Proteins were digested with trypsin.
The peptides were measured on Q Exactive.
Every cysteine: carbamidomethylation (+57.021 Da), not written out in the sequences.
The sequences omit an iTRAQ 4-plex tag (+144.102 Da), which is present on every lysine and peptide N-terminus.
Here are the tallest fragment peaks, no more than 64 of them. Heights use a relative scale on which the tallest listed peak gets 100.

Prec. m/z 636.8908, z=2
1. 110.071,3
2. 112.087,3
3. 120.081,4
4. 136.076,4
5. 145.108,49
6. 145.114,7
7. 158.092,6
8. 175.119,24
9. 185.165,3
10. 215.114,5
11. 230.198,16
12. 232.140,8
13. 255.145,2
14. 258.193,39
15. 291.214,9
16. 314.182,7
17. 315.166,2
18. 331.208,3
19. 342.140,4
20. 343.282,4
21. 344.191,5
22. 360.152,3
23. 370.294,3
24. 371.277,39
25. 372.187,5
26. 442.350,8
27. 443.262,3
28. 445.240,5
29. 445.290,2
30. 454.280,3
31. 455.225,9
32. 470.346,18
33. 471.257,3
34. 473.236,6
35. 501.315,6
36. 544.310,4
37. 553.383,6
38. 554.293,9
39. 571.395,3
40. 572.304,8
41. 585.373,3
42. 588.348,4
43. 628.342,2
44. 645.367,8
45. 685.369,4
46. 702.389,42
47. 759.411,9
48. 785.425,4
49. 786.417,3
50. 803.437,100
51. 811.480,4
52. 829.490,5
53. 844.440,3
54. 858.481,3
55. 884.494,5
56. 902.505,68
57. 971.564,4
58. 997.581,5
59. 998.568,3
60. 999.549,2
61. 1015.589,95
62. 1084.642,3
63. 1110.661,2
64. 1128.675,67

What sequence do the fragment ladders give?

With m/z 636.8908 and charge 2+, the precursor has a neutral mass of 1271.767 Da.

From the C-terminus, the y series, with water plus one proton (19.018) as its origin:
y1 175.119: +156.101 = R
y2 232.140: +57.021 = G
y3 331.208: +99.068 = V
y5 501.315: +170.107 = a gap that could be A + V, or G + L/I
y6 588.348: +87.033 = S
y7 645.367: +57.019 = G
y8 702.389: +57.022 = G
y9 803.437: +101.048 = T
y10 902.505: +99.068 = V
y11 1015.589: +113.084 = L/I
Beyond the last y ion, up to the whole peptide (MH+): 257.19 = L/I with the terminal +144.10

b series (read from the N-terminus; start 1.007, a proton):
b1 258.193: +257.186 = L/I with the terminal +144.10
b2 371.277: +113.084 = L/I
b3 470.346: +99.069 = V
b4 571.395: +101.049 = T
b(n) 829.490: +258.095 = tentatively E + E

Between the cleavages of b 829.490 and y 501.315, by the precursor mass: 57.02 = G
Between the cleavages of b 829.490 and y 331.208, by the precursor mass: 113.08 = L/I

The assignment is ILVTGGSGLVGR, and calculation gives its mass as 1271.768 Da. These steps cannot tell L from I.

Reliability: 99%
Fragment matches:
- 803.437: y(9)
- 1015.589: y(11)
- 902.505: y(10)
- 145.108: intact tag
- 702.389: y(8)
- 371.277: b(2)
- 258.193: b(1)
- 175.119: y(1)
- 470.346: b(3)
- 230.198: a(1)
- 442.350: a(3)
- 232.140: y(2)
- 645.367: y(7)
- 314.182: y(3)-17
- 553.383: b(4)-18
- 501.315: y(5)
- 158.092: y(1)-17
- 997.581: y(11)-18
- 829.490: b(8)
- 215.114: y(2)-17
- 884.494: y(10)-18
- 785.425: y(9)-18
- 685.369: y(8)-17
- 811.480: b(8)-18
- 588.348: y(6)
- 343.282: a(2)
- 786.417: y(9)-17
- 331.208: y(3)
- 112.087: imm. R-17
- 998.568: y(11)-17
- 571.395: b(4)
- 315.166: internal-VTGG
- 628.342: y(7)-17